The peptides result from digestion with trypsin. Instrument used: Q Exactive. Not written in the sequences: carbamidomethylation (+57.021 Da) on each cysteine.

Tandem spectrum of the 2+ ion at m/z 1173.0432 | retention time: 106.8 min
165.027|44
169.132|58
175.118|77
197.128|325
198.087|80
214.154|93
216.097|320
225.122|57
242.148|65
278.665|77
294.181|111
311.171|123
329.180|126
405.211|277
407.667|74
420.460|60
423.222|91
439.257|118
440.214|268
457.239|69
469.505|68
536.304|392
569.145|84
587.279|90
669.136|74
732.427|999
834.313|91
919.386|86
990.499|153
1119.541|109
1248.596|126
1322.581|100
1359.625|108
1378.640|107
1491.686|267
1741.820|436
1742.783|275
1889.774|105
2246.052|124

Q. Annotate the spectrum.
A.
m/z 169.13: int PV-CO
m/z 197.13: int PV
m/z 198.09: int SQ-H2O
m/z 214.15: a2
m/z 216.10: int SQ
m/z 225.12: b2-NH3
m/z 242.15: b2
m/z 294.18: y2
m/z 311.17: b3-H2O
m/z 329.18: b3
m/z 405.21: y3-H2O
m/z 423.22: y3
m/z 439.26: int EPVI
m/z 440.21: b4-NH3
m/z 457.24: b4
m/z 536.30: y4
m/z 587.28: b5-NH3
m/z 732.43: y6
m/z 990.50: y8
m/z 1119.54: y9
m/z 1248.60: y10
m/z 1359.63: y11-H2O
m/z 1491.69: y12

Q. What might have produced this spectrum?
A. QLSQFSYNEEEEEPVIEFK
Probability correct: 99%

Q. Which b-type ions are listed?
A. b2, b3 and b4.

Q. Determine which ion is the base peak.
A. The annotation at m/z 732.427 is y6, which stands for the last 6 residues (PVIEFK), charge 1+.

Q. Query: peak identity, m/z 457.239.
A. m/z 457.239 is b4: the first 4 residues (QLSQ), charge 1+.

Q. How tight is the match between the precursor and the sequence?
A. The mass error is -1.2 ppm, as the calculated m/z is 1173.0446.